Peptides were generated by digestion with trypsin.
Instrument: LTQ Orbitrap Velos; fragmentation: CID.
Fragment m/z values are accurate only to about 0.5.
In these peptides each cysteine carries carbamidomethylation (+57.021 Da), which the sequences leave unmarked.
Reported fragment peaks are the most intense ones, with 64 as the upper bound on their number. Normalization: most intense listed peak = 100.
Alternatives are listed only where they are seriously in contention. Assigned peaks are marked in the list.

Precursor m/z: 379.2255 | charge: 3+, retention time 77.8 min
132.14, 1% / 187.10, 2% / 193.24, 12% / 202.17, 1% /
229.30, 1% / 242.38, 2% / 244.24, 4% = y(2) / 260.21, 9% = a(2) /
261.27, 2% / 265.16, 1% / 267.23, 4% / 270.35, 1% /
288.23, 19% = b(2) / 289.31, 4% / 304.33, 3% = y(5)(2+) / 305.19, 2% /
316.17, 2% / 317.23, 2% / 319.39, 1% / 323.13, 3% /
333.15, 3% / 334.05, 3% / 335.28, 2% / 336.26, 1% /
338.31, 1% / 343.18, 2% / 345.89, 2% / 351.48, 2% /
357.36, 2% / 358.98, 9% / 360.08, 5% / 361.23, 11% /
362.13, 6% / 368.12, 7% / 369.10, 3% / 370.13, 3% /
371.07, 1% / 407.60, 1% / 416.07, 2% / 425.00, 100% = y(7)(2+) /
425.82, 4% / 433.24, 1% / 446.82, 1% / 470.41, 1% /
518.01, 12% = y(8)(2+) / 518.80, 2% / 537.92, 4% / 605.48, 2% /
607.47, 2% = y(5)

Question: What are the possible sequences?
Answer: TWIQHLIPK (very high, 99%)

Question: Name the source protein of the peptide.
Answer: Proteasome activator complex subunit 2 (PSME2, Q9UL46), residues 123 to 131.

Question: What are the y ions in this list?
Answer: y2, y5, y7 and y8.